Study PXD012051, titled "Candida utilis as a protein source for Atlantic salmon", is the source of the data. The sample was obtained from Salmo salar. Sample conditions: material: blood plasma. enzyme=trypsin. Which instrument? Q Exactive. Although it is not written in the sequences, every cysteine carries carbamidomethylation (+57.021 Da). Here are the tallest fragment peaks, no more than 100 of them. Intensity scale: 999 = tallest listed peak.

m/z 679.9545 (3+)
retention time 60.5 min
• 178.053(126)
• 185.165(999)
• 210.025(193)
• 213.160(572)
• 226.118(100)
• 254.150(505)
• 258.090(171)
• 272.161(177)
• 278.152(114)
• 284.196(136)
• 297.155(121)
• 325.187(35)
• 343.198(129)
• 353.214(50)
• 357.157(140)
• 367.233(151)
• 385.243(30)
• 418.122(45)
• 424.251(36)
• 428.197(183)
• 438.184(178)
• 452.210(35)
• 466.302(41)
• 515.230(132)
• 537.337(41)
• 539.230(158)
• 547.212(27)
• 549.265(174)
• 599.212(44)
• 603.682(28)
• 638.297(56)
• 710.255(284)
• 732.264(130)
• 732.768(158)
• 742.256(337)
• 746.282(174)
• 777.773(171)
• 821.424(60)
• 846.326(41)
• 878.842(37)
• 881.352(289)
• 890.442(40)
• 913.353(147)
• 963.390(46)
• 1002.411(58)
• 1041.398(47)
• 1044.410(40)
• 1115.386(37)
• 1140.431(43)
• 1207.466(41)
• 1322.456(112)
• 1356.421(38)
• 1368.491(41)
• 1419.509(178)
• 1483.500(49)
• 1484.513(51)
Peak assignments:
ion	m/z
a2	185.165
b2	213.160
int(VAT-H2O)	254.150
y12 2+	742.256
y16-CH4SO 2+	881.352
y12-CH4SO 2+	710.255
int(VAPC)	428.197
y12-CH4SO	1419.509
y3	438.184
int(VAT)	272.161
int(PC)	258.090
y13 2+	777.773
y4	539.230
b4-H2O	367.233
y16 2+	913.353
b3	284.196
int(ATVA)	343.198
y2	278.152
y11-CH4SO	1322.456
y5	638.297
y12 13C	1484.513
y12	1483.500
int(PCC)	418.122
b6-H2O	537.337
b5-H2O	466.302
b4	385.243
Ranking:
  IVATVAPCCSGDM(ox)VTCMK with a sodium ion in place of a proton (+21.982 Da) (unlocalised) [85%]
  none of these [15%]